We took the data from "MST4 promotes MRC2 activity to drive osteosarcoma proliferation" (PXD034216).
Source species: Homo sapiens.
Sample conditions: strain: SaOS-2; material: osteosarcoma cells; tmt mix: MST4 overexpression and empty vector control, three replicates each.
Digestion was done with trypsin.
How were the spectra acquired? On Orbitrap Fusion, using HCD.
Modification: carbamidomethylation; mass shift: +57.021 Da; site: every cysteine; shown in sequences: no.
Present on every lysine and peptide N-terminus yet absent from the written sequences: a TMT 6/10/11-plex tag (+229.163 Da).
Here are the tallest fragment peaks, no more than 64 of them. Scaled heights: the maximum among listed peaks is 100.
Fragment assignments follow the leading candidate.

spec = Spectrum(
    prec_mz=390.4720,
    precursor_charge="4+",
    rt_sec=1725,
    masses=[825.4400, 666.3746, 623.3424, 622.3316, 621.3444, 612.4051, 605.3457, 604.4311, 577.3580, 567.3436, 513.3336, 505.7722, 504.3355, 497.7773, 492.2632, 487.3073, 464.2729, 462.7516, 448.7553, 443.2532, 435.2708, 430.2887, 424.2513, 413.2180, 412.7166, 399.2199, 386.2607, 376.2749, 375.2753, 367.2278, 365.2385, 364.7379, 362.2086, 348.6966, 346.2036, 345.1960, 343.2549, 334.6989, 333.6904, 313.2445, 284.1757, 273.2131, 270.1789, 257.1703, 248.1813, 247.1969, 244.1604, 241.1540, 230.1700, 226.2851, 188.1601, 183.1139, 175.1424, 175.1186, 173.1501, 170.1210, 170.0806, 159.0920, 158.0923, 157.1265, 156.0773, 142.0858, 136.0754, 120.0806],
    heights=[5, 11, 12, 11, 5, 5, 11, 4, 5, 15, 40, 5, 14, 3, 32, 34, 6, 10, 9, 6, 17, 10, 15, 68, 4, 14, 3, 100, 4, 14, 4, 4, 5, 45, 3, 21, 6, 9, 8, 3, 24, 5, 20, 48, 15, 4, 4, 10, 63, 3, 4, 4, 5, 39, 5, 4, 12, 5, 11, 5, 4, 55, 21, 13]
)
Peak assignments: 376.2749: y1 +K, 504.3355: y2 +Q, 343.2549: b1 +L, 430.2887: b2 +S, 567.3436: b3 +H, 284.1757: b3^2, 348.6966: b4^2 +E, 413.2180: b5^2 +E, 462.7516: b6^2 +V, 487.3073: y2-NH3, 244.1604: y2-NH3^2, 230.1700: cleaved tag
Top candidate: LSHEEVMQK
Est. probability: 99%
Modified residues: only the fixed ones | Molecular formula: C62[13C]8H117N15[15N]2O20S | Theoretical neutral mass: 1557.8591 Da | Precursor error: -0.1 ppm | Intensity explained: 40% | Bond coverage: 8 of 8 | Taxon: Homo sapiens | Precursor neutral mass: 1557.859 Da